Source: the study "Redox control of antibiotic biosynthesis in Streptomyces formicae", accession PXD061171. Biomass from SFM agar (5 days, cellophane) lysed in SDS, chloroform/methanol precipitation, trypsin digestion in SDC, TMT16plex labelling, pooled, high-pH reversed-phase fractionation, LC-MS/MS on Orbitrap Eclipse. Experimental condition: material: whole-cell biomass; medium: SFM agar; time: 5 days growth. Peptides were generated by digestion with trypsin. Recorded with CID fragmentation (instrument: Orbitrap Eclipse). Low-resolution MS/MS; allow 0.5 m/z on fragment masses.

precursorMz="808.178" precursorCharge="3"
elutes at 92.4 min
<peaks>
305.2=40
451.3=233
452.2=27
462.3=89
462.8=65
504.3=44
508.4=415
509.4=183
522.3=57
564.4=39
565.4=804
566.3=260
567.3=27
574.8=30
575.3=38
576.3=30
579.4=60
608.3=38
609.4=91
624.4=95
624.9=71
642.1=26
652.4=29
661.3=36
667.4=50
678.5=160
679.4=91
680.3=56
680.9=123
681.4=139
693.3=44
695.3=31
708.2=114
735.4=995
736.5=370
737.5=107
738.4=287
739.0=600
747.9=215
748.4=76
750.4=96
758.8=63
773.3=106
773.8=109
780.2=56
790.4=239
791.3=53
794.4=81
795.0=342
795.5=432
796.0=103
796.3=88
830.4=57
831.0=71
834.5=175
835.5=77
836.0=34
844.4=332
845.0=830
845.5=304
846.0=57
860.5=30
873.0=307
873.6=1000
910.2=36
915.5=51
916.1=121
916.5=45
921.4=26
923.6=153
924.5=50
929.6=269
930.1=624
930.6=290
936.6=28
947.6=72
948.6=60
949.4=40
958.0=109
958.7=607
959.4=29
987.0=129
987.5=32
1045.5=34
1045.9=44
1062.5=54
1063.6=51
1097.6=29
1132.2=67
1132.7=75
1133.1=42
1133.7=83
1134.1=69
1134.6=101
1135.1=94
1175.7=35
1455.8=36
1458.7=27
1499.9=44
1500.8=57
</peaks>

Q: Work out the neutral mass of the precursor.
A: Subtract 1.00728 from the m/z and multiply the result by 3: 2421.512 Da.

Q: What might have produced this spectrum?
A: (+304.21)-K(+304.21)SVPQVLDLVGLGGK(+304.21)
Probability correct: 99%
Alternatives: n/a

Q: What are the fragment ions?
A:
ion	m/z
y1	451.3
y1 isotope	452.2
b3++	462.3
y2	508.4
y2 isotope	509.4
y3	565.4
y3 isotope	566.3
b6++	624.4
y4	678.5
y4 isotope	679.4
b7++	681.4
y5	735.4
y5 isotope	736.5
b8++	738.4
y12++	750.4
b9++	795.5
y6	834.5
b10++	845.0
b11++	873.0
b3	923.6
b3 isotope	924.5
b12++	930.1
y7-NH3	930.6
y7	947.6
b13++	958.0
b14++	987.0
y8	1062.5
y9	1175.7
y12	1499.9

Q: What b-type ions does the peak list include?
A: b3, b6, b7, b8, b9, b10, b11, b12, b13 and b14.